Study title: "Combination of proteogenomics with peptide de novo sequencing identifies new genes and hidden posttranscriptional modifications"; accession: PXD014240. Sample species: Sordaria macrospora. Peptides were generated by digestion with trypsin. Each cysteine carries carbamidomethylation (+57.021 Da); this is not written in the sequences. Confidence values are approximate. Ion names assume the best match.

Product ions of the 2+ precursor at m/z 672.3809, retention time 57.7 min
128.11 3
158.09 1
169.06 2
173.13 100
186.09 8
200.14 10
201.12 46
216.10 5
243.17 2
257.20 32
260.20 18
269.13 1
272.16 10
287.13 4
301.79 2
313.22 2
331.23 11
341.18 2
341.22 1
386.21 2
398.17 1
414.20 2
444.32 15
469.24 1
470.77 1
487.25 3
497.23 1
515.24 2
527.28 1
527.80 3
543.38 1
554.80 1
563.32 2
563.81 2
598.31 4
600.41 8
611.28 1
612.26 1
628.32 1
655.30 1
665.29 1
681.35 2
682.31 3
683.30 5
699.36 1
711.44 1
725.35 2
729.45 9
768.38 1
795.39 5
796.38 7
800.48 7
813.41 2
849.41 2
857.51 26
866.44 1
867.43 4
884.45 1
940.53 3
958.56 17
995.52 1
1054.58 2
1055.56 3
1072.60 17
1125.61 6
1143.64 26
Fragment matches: {"y_2 +KL": 260.20, "y_3 +A": 331.23, "y_4 +L": 444.32, "y_5 +V": 543.38, "y_6 +G": 600.41, "y_7 +E": 729.45, "y_8 +A": 800.48, "y_9 +G": 857.51, "y_10 +T": 958.56, "y_11 +N": 1072.60, "y_12 +A": 1143.64, "b_2 +SI": 201.12, "b_3 +A": 272.16, "b_4 +N": 386.21, "b_5 +T": 487.25, "y_2-NH3": 243.17, "y_3-H2O": 313.22, "y_7-H2O": 711.44, "y_10-H2O": 940.53, "y_10-H2O(2+)": 470.77, "y_11-H2O": 1054.58, "y_11-NH3": 1055.56, "y_11-H2O(2+)": 527.80, "y_12-H2O": 1125.61, "y_12-H2O(2+)": 563.32, "y_12-NH3(2+)": 563.81, "b_5-H2O": 469.24, "b_11-H2O": 995.52, "b_13-NH3(2+)": 598.31, "a_2": 173.13, "internal-AN-CO": 158.09, "internal-AN": 186.09, "internal-AK": 200.14, "internal-NT": 216.10, "internal-ANT-H2O": 269.13, "internal-ANT": 287.13}
Matches: {"SIANTGAEGVLAKL": "confident"}
Modifications: none
From protein: Thioredoxin peroxidase (SMACR_02880, A0A8S8ZX63)
Organism: Sordaria macrospora
Precursor neutral mass: 1342.747 Da